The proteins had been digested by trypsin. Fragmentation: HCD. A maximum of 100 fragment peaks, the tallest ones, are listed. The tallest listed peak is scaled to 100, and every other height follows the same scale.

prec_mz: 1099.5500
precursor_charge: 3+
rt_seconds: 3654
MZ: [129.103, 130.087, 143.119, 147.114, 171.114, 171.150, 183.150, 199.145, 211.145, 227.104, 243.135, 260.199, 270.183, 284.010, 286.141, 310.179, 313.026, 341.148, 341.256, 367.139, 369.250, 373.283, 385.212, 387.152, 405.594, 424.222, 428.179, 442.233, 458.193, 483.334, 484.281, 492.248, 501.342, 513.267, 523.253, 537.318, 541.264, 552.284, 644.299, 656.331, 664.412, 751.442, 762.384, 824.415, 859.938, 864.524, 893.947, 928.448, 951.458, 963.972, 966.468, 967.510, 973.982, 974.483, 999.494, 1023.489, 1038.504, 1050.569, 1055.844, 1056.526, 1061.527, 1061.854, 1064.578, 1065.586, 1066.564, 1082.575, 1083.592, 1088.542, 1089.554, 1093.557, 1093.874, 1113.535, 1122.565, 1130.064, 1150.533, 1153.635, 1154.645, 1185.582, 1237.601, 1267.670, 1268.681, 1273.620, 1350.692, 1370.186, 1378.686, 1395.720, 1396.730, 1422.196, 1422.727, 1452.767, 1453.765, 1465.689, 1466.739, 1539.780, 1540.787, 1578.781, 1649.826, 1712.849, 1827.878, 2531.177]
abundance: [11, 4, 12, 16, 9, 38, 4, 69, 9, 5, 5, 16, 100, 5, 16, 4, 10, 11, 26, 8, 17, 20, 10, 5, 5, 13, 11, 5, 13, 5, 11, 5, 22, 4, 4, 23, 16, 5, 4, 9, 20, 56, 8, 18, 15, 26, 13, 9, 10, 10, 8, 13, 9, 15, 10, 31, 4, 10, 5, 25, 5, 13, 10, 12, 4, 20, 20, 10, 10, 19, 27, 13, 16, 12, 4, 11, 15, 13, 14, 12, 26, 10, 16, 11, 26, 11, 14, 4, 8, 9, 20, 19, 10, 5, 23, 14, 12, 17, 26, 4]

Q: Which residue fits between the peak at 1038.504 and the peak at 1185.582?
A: Difference 147.078, in line with phenylalanine (F) (residue mass 147.068).

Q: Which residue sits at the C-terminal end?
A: Lysine [K].

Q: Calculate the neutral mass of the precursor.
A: Applying (m/z − 1.00728) × 3 yields 3295.628 Da.

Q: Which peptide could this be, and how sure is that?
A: IPENSPLGTEFPLN[Deamidated]HALDLDVGSNNVQNYK
Match confidence: almost certain, 99%

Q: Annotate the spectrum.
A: y1-H2O = 129.103, y1-NH3 = 130.087, y1 = 147.114, a2 = 183.150, b2 = 211.145, y2 = 310.179, int. PEN = 341.148, int. LDVG = 385.212, y3 = 424.222, int. PENS = 428.179, a5 = 513.267, b5-H2O = 523.253, b5 = 541.264, y4 = 552.284, b15^2 = 824.415, b16^2 = 859.938, y16^2 = 893.947, y17^2 = 951.458, y8 = 966.468, b18^2 = 973.982, b18^2 iso1 = 974.483, y18-NH3^2 = 999.494, y9 = 1023.489, b10 = 1038.504, y19^2 = 1056.526, y29^3 = 1061.854, prec-H2O^3 = 1093.557, prec-NH3^3 = 1093.874, y10 = 1122.565, y20^2 = 1130.064, b11 = 1185.582, y11 = 1237.601, y23^2 = 1273.620, y12 = 1350.692, y25-NH3^2 = 1370.186, y25^2 = 1378.686, b13 = 1395.720, b13 iso1 = 1396.730, y26^2 = 1422.196, y13 = 1465.689, y14 = 1578.781, y15 = 1649.826